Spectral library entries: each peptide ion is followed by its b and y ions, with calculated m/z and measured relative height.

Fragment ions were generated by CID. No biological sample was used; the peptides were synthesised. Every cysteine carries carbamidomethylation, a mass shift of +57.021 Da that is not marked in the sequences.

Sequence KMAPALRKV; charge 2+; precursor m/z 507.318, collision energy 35
246.18|20 = y2
250.14|1 = b5(2+)
258.19|1 = y4(2+)
260.14|73 = b2
293.71|5 = y5(2+)
331.18|194 = b3
342.23|258 = y6(2+)
377.75|190 = y7(2+)
384.73|16 = b7(2+)
402.28|41 = y3
428.23|10 = b4
443.27|337 = y8(2+)
448.78|458 = b8(2+)
499.27|167 = b5
515.37|37 = y4
586.40|43 = y5
612.35|18 = b6
683.46|999 = y6
754.49|858 = y7
768.45|88 = b7
885.53|565 = y8
896.55|10 = b8

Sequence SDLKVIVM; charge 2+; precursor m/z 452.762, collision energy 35
150.06|301 = y1
203.07|74 = b2
222.63|1 = b4(2+)
249.13|207 = y2
272.16|1 = b5(2+)
295.19|1 = y5(2+)
316.15|30 = b3
328.70|5 = b6(2+)
351.73|15 = y6(2+)
362.21|17 = y3
378.24|131 = b7(2+)
409.25|4 = y7(2+)
444.25|48 = b4
461.28|14 = y4
543.31|32 = b5
589.37|85 = y5
656.40|314 = b6
702.46|180 = y6
755.47|999 = b7
817.49|3 = y7

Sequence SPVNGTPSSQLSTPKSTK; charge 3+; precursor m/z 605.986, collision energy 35
185.09|49 = b2
248.16|13 = y2
280.67|21 = y5(2+)
284.16|162 = b3
331.20|20 = y6(2+)
335.19|50 = y3
374.71|27 = y7(2+)
398.20|139 = b4
431.26|57 = y8(2+)
455.22|52 = b5
463.29|23 = y4
495.28|87 = y9(2+)
556.27|128 = b6
560.34|259 = y5
582.32|48 = y11(2+)
630.84|681 = y12(2+)
653.33|21 = b7
661.39|141 = y6
681.37|241 = y13(2+)
709.88|885 = y14(2+)
740.36|77 = b8
741.38|28 = b15(2+)
748.42|389 = y7
766.90|999 = y15(2+)
784.90|24 = b16(2+)
816.43|883 = y16(2+)
827.39|27 = b9
835.42|42 = b17(2+)
861.50|169 = y8
955.45|140 = b10
989.56|9 = y9
1068.53|20 = b11
1076.59|12 = y10
1155.56|3 = b12
1256.61|2 = b13
1260.68|62 = y12
1418.75|1 = y14

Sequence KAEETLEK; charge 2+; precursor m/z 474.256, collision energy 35
147.11|73 = y1
200.14|49 = b2
276.16|62 = y2
280.14|7 = b5(2+)
310.17|6 = y5(2+)
329.18|38 = b3
389.24|54 = y3
401.20|34 = b7(2+)
410.21|35 = y7(2+)
458.22|145 = b4
490.29|102 = y4
559.27|58 = b5
619.33|121 = y5
672.36|99 = b6
748.37|380 = y6
801.40|313 = b7
819.41|999 = y7

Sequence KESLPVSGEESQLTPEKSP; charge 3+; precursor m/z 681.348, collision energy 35
203.10|24 = y2
258.14|9 = b2
278.16|2 = b5(2+)
279.15|17 = y5(2+)
329.67|10 = y6(2+)
331.20|13 = y3
345.18|4 = b3
371.21|5 = b7(2+)
386.22|7 = y7(2+)
450.25|6 = y8(2+)
458.26|36 = b4
460.24|11 = y4
464.24|7 = b9(2+)
528.76|23 = b10(2+)
555.31|17 = b5
557.29|151 = y5
558.28|49 = y10(2+)
572.28|32 = b11(2+)
636.31|122 = b12(2+)
651.31|59 = y12(2+)
654.38|107 = b6
658.34|146 = y6
692.85|61 = b13(2+)
694.83|5 = y13(2+)
741.41|14 = b7
743.38|102 = b14(2+)
771.42|30 = y7
791.90|19 = b15(2+)
792.89|34 = y15(2+)
798.44|14 = b8
849.43|20 = y16(2+)
856.42|101 = b16(2+)
899.48|12 = y8
920.47|451 = b17(2+)
927.48|26 = b9
957.47|48 = y18(2+)
963.99|999 = b18(2+)
986.52|7 = y9
1056.52|7 = b10
1115.56|6 = y10
1143.55|4 = b11
1271.61|4 = b12
1301.62|1 = y12
1384.70|6 = b13
1388.65|1 = y13
1485.74|16 = b14
1487.72|5 = y14
1711.84|1 = b16

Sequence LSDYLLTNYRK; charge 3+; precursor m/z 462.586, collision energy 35
147.11|1 = y1
201.12|68 = b2
233.64|1 = y3(2+)
290.66|3 = y4(2+)
303.21|2 = y2
316.15|9 = b3
341.19|10 = y5(2+)
397.73|28 = y6(2+)
454.27|33 = y7(2+)
466.28|1 = y3
479.21|6 = b4
535.80|113 = y8(2+)
580.32|7 = y4
592.30|10 = b5
593.32|559 = y9(2+)
620.32|4 = b10(2+)
636.83|999 = y10(2+)
681.37|13 = y5
705.38|5 = b6
794.45|5 = y6
806.43|1 = b7
907.54|1 = y7
920.47|1 = b8

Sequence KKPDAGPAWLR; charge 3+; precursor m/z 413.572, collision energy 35
129.10|38 = b2(2+)
175.12|52 = y1
177.63|1 = b3(2+)
235.14|14 = b4(2+)
237.64|34 = y3(2+)
257.20|18 = b2
270.66|14 = b5(2+)
273.16|7 = y4(2+)
288.20|130 = y2
299.17|77 = b6(2+)
321.69|999 = y5(2+)
347.70|98 = b7(2+)
350.20|228 = y6(2+)
354.25|13 = b3
383.22|218 = b8(2+)
385.72|77 = y7(2+)
469.28|57 = b4
474.28|598 = y3
476.26|79 = b9(2+)
491.76|210 = y9(2+)
532.80|36 = b10(2+)
540.31|64 = b5
545.32|304 = y4
555.81|149 = y10(2+)
597.34|247 = b6
642.37|248 = y5
694.39|2 = b7
699.39|33 = y6
765.43|9 = b8
770.43|29 = y7
885.46|3 = y8
951.50|2 = b9
982.51|1 = y9

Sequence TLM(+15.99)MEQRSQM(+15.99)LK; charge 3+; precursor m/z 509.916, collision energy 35
147.11|5 = y1
204.12|2 = y3(2+)
215.14|126 = b2
260.20|3 = y2
268.15|3 = y4(2+)
362.17|21 = b3
389.72|21 = y6(2+)
407.23|7 = y3
453.71|85 = b7(2+)
453.74|85 = y7(2+)
493.21|53 = b4
497.23|11 = b8(2+)
518.27|28 = y8(2+)
535.29|6 = y4
561.26|7 = b9(2+)
583.79|225 = y9(2+)
622.26|23 = b5
622.32|23 = y5
657.30|999 = y10(2+)
691.32|18 = b11(2+)
713.85|56 = y11(2+)
750.32|4 = b6
778.42|29 = y6
906.42|18 = b7
906.48|18 = y7
1035.53|1 = y8
1166.57|1 = y9

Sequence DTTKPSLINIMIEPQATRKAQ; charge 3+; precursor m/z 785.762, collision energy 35
272.14|5 = b5(2+)
302.18|3 = y5(2+)
318.13|3 = b3
337.70|5 = y6(2+)
346.21|6 = y3
372.20|1 = b7(2+)
446.22|19 = b4
450.26|90 = y8(2+)
485.76|13 = b9(2+)
502.31|10 = y4
514.78|18 = y9(2+)
542.31|44 = b10(2+)
543.28|12 = b5
571.32|19 = y10(2+)
603.36|21 = y5
607.83|17 = b11(2+)
630.31|14 = b6
636.84|22 = y11(2+)
664.37|18 = b12(2+)
674.39|37 = y6
693.38|17 = y12(2+)
728.89|42 = b13(2+)
743.39|32 = b7
750.40|63 = y13(2+)
777.42|19 = b14(2+)
802.45|16 = y7
806.95|28 = y14(2+)
841.45|5 = b15(2+)
856.48|22 = b8
863.49|19 = y15(2+)
876.96|8 = b16(2+)
899.51|292 = y8
907.00|21 = y16(2+)
927.49|9 = b17(2+)
955.53|999 = y17(2+)
970.52|65 = b9
1005.54|16 = b18(2+)
1019.58|45 = y18(2+)
1028.55|94 = y9
1069.59|44 = b19(2+)
1070.10|44 = y19(2+)
1083.60|38 = b10
1105.10|40 = b20(2+)
1120.63|2 = y20(2+)
1141.63|56 = y10
1214.64|32 = b11
1272.67|32 = y11
1327.73|11 = b12
1385.76|5 = y12
1456.77|30 = b13
1499.80|5 = y13
1612.88|1 = y14
1681.88|1 = b15
1725.97|1 = y15
1752.92|1 = b16